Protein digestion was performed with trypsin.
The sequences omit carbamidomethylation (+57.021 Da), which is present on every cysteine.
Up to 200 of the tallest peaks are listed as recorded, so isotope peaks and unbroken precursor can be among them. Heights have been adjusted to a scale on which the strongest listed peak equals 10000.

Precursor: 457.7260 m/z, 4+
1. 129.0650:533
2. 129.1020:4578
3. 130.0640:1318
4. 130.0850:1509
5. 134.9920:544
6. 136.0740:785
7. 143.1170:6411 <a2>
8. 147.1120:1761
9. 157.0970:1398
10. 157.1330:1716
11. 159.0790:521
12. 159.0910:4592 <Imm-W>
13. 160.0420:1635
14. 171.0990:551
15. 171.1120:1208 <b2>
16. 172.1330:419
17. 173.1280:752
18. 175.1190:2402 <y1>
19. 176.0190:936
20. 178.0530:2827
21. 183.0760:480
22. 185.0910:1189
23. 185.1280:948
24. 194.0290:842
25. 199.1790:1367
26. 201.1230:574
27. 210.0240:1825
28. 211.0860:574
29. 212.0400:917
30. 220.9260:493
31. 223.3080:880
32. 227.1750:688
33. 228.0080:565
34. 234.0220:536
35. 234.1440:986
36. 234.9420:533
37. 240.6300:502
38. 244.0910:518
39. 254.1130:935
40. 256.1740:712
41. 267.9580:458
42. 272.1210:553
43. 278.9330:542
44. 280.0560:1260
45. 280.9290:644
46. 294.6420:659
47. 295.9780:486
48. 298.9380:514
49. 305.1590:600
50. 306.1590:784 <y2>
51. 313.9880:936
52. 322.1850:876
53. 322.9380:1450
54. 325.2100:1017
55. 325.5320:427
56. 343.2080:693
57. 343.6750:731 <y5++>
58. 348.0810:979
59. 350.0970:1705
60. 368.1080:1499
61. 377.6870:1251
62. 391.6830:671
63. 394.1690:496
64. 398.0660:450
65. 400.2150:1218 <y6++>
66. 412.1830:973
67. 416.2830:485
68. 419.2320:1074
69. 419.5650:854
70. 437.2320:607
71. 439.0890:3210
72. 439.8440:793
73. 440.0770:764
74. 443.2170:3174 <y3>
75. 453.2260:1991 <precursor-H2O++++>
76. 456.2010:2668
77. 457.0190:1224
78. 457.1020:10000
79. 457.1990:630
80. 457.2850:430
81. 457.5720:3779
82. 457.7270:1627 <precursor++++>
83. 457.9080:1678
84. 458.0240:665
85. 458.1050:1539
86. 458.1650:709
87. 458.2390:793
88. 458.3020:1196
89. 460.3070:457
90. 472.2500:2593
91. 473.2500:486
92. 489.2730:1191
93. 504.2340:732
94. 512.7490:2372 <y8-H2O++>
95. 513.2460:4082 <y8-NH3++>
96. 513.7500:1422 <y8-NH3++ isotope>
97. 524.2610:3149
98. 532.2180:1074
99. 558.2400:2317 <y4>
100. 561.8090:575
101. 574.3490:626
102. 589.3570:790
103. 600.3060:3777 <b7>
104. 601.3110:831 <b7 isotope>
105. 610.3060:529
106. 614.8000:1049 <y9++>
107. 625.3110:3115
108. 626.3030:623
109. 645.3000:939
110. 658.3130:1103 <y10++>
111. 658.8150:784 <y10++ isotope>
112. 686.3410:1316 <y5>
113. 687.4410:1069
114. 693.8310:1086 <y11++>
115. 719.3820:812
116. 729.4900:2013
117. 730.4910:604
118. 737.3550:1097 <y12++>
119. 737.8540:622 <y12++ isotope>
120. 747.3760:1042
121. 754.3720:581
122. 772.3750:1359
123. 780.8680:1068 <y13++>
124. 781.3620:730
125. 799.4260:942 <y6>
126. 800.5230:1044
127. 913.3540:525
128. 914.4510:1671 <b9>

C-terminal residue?
R = arginine.

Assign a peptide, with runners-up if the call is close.
GLPSSASWQDLKDHMR
Confidence: 0.99